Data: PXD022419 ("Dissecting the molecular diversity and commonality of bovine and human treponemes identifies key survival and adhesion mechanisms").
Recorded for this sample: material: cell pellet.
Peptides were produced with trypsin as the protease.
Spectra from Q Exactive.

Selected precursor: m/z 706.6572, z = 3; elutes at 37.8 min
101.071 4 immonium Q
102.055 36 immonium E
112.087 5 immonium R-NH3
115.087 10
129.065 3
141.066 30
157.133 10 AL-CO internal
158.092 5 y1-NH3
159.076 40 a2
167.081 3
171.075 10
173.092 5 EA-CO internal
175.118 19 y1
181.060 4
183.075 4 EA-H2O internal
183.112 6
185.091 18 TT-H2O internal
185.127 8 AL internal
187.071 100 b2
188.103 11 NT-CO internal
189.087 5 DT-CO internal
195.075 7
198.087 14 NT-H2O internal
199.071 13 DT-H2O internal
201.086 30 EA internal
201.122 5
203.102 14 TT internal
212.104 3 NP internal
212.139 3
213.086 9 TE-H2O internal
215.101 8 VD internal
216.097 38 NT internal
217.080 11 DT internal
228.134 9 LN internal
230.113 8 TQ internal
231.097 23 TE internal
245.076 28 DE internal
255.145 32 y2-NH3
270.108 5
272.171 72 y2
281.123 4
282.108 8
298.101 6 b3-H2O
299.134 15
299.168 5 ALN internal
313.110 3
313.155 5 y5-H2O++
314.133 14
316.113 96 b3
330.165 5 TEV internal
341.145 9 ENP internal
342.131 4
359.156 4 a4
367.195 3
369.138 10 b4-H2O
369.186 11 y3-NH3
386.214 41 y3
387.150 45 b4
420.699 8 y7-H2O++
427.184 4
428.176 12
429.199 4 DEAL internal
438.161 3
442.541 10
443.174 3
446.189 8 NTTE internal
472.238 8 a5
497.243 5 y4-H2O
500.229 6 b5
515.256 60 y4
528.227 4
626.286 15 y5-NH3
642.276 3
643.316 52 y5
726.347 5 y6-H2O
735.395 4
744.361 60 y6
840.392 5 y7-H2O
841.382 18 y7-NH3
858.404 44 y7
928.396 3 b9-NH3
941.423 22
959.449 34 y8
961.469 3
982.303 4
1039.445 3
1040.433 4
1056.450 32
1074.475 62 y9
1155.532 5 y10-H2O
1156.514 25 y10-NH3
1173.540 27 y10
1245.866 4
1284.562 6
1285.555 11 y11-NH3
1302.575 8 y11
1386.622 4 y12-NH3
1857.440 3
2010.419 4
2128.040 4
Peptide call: ADEALNTTEVDTNTQENPR, probability 99%
PTMs: none
Chemical formula: C84H136N26O38
Mass error: -0.5 ppm
Explained intensity: 83%
Protein match: Small ribosomal subunit protein bS18 (rpsR, A0AA87NP69)
Neutral mass: 2116.950 Da
Order taken from the database: A1-D2, N6-T8